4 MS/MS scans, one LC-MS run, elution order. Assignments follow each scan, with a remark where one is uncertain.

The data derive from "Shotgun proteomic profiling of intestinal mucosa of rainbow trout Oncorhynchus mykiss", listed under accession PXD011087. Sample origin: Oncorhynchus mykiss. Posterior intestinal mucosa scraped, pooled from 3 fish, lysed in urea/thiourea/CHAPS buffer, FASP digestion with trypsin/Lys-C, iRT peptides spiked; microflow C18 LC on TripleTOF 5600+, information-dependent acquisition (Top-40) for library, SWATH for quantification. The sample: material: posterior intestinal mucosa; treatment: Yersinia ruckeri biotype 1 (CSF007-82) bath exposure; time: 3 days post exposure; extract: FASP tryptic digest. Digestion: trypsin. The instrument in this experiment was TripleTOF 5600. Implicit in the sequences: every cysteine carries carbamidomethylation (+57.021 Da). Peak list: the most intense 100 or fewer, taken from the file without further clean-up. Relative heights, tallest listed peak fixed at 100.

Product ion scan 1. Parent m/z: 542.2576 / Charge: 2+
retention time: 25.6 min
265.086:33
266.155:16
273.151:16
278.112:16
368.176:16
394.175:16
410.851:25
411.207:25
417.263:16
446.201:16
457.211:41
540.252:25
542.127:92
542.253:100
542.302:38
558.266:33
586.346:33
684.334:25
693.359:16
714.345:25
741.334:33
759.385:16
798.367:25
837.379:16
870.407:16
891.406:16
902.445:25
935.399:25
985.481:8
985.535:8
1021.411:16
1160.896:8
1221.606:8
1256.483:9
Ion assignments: nothing assigned
Candidates, best first: no reliable match

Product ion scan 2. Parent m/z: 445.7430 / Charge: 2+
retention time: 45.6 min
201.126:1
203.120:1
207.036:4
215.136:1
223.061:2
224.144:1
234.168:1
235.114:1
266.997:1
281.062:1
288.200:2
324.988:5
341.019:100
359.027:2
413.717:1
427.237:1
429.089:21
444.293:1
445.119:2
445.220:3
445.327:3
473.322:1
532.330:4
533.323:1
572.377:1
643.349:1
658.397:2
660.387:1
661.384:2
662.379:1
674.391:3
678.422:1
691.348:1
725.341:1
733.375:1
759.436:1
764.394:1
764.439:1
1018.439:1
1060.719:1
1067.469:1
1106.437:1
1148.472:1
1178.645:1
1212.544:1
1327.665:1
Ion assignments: nothing assigned
Candidates, best first: no peptide assigned

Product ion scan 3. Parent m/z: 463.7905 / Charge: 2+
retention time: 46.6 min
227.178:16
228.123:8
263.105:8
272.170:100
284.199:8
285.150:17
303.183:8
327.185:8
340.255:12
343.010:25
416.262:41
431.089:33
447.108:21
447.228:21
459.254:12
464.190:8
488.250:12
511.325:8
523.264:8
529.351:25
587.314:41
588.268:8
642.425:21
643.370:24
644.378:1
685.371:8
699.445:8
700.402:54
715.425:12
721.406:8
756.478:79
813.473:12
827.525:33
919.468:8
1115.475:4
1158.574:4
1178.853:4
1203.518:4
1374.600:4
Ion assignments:
285.15,b3
303.18,y2
416.26,y3
511.33,b5
529.35,y4
642.43,y5
756.48,y6
827.53,y7
Candidates, best first:
#1 VANLLLQR, 95%

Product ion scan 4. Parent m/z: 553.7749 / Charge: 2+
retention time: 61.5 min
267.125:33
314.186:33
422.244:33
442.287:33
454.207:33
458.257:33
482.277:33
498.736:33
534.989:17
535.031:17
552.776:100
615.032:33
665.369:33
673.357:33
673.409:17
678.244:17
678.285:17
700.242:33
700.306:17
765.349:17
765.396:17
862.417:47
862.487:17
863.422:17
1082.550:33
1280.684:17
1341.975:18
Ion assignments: nothing assigned
Candidates, best first: not identified